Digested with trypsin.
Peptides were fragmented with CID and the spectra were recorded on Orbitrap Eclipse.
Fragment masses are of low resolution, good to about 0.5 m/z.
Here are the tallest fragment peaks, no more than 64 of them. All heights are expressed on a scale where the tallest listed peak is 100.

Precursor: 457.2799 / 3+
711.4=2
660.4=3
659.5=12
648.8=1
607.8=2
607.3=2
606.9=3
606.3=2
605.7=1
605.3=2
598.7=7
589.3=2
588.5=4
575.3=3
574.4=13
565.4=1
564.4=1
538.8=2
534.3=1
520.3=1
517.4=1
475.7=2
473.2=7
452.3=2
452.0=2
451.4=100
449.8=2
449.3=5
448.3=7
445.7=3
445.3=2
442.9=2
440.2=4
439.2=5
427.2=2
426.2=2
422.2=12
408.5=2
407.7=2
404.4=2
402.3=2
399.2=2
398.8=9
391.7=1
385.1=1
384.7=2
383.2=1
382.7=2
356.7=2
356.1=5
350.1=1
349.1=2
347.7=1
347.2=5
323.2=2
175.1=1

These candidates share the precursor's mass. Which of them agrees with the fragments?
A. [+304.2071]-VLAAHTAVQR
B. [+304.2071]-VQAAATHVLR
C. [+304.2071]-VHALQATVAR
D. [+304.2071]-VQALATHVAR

Select A ([+304.2071]-VLAAHTAVQR). Count the b and y ions that match: 16 for A, 5 for B, 6 for C and 4 for D.

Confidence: confident, 99%
Explained peaks: 402.3 y3; 473.2 y4; 574.4 y5; 588.5 b3; 659.5 b4; 398.8 b5^2+; 347.2 y6-H2O^2+; 382.7 y7-H2O^2+; 451.4 precursor-H2O^3+; 575.3 y5 isotope; 589.3 b3 isotope; 660.4 b4 isotope